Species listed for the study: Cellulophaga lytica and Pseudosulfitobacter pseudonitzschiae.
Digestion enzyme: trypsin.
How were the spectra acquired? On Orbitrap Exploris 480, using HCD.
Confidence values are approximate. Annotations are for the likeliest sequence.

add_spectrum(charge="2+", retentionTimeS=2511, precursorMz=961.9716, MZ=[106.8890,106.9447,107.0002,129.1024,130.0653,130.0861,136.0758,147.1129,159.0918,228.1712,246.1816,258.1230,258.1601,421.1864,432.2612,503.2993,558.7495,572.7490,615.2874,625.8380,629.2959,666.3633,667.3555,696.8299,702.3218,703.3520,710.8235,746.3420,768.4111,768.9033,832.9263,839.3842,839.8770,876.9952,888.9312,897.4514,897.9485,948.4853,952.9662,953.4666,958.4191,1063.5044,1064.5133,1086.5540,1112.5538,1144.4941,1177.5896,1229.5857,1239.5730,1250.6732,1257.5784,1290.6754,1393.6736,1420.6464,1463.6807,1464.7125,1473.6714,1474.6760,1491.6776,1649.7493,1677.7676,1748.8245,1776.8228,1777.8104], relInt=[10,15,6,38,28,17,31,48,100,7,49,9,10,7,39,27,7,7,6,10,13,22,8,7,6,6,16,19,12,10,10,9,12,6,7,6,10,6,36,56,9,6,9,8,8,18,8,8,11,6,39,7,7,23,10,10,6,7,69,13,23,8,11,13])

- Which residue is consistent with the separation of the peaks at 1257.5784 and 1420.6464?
  The two peaks differ by 163.0680; this matches tyrosine (Y), residue mass 163.0633.

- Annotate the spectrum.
  y1 +K (147.1129), y2 +V (246.1816), y3 +W (432.2612), y4 +A (503.2993), y5 +Y (666.3633), y9 (1250.6732), y9(2+) (625.8380), y12(2+) +GLD (768.4111), y13(2+) +E (832.9263), y14(2+) +E (897.4514), b8 (958.4191), b9 +W (1144.4941), b9(2+) (572.7490), b10 +I (1257.5784), b10(2+) (629.2959), b11 +Y (1420.6464), b11(2+) (710.8235), b12 +A (1491.6776), b12(2+) (746.3420), b13 +W (1677.7676), b13(2+) (839.3842), b14 +V (1776.8228), y1-H2O (129.1024), y1-NH3 (130.0861), y2-H2O (228.1712), b10-H2O (1239.5730), b12-H2O (1473.6714), a10 (1229.5857), a12 (1463.6807), a14 (1748.8245), p-H2O(2+) (952.9662), p-NH3(2+) (953.4666), AW internal (258.1230), YAW internal (421.1864), immonium Y (136.0758), immonium W (159.0918), y14(2+) iso1 (897.9485), b12-H2O iso1 (1474.6760)

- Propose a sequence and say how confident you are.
  EEEGLDREWIYAWVK (very strong, 99%)